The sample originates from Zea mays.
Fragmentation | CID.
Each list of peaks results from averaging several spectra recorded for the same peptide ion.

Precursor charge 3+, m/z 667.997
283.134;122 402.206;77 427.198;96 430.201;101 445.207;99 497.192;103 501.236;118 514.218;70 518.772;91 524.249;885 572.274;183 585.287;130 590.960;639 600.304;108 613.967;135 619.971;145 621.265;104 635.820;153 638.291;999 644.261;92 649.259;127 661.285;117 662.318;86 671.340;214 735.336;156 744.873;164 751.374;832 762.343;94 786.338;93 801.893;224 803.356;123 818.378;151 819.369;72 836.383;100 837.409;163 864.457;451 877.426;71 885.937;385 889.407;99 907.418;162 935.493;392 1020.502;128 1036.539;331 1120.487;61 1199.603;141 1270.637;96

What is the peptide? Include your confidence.
SGSPANFAAYTALLNPHDR
Assignment confidence: confident, 99%

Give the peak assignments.
283.134 int(PAN) | 427.198 y3 | 430.201 int(PANF) | 497.192 b6-17 | 501.236 int(PANFA) | 514.218 b6 | 518.772 y9(2+) | 524.249 y4 | 572.274 int(PANFAA) | 590.960 y16(3+) | 600.304 y10(2+) | 619.971 y17(3+) | 621.265 y5-17 | 635.820 y11(2+) | 638.291 y5 | 644.261 b7-17 | 661.285 b7 | 662.318 precursor-17(3+) | 671.340 y12(2+) | 744.873 y13(2+) | 751.374 y6 | 786.338 b9-17 | 801.893 y14(2+) | 803.356 b9 | 837.409 y15(2+) | 864.457 y7 | 877.426 y16-17(2+) | 885.937 y16(2+) | 935.493 y8 | 1036.539 y9 | 1120.487 b12-18 | 1199.603 y10 | 1270.637 y11